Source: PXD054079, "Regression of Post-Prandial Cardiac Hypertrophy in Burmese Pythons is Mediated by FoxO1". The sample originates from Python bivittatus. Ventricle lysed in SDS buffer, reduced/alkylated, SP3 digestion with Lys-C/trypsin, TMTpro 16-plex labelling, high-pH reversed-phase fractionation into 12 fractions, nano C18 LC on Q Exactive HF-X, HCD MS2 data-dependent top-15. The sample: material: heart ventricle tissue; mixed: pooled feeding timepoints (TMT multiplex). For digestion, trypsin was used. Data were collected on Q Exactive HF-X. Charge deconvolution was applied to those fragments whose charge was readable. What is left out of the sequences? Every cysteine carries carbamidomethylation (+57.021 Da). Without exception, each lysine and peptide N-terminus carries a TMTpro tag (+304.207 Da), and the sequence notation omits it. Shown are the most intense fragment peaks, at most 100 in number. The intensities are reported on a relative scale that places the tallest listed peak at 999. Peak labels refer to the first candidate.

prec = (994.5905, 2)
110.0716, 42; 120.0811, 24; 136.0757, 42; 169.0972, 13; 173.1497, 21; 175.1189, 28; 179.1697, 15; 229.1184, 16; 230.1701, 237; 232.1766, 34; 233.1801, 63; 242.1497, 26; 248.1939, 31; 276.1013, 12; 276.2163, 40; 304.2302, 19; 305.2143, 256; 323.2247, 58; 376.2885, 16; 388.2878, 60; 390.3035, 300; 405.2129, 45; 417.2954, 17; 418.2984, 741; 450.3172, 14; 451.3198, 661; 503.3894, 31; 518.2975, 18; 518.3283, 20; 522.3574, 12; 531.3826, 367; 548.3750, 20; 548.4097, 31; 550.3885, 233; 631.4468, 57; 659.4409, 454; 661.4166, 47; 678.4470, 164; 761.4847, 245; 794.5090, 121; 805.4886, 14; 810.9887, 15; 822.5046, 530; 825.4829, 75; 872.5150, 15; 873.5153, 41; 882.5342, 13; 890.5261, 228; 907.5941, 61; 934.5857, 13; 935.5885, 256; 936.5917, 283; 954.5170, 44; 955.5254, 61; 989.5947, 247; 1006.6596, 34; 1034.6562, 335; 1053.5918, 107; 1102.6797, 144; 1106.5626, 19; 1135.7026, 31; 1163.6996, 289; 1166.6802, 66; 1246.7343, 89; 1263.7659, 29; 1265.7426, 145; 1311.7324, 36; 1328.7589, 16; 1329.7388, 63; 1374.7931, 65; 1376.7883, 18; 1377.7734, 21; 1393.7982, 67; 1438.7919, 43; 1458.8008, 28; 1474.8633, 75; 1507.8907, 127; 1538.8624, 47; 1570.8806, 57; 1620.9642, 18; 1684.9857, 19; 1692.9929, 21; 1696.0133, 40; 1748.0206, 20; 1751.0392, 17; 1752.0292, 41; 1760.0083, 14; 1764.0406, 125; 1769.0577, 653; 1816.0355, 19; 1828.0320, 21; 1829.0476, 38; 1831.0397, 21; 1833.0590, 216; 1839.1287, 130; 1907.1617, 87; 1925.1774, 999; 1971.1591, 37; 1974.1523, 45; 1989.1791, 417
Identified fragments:
- 451.3198: y1 +K
- 550.3885: y2 +V
- 678.4470: y3 +Q
- 825.4829: y4 +M[Oxidation]
- 954.5170: y5 +E
- 1053.5918: y6 +V
- 1166.6802: y7 +I
- 1329.7388: y8 +Y
- 1570.8806: y10 +LQ
- 418.2984: b1 +I
- 531.3826: b2 +L
- 659.4409: b3 +Q
- 822.5046: b4 +Y
- 935.5885: b5 +I
- 1034.6562: b6 +V
- 1163.6996: b7 +E
- 1438.7919: b9 +M[Oxidation]Q
- 661.4166: y3-NH3
- 761.4847: y4-CH4SO
- 890.5261: y5-CH4SO
- 989.5947: y6-CH4SO
- 518.2975: y6-H2O 2+
- 1102.6797: y7-CH4SO
- 1265.7426: y8-CH4SO
- 1311.7324: y8-H2O
- 1393.7982: y9-CH4SO
- 1246.7343: b8-CH4SO
- 1374.7931: b9-CH4SO
- 390.3035: a1
- 503.3894: a2
- 631.4468: a3
- 794.5090: a4
- 907.5941: a5
- 1006.6596: a6
- 1135.7026: a7
- 229.1184: internal VE
- 242.1497: internal LQ
- 276.1013: internal M[Oxidation]Q
- 405.2129: internal LQY
- 136.0757: imm. Y
- 305.2143: whole tag
- 936.5917: b5 M+1
Candidates:
1. ILQYIVEM[Oxidation]QVK | very high, 99%
Modifications: oxidation on M8 | Elemental formula: C79[13C]14H156N16[15N]4O24S | Precursor mass error: -0.4 ppm | Cleavages seen: 10 of 10 | Residues whose order the peaks leave open: none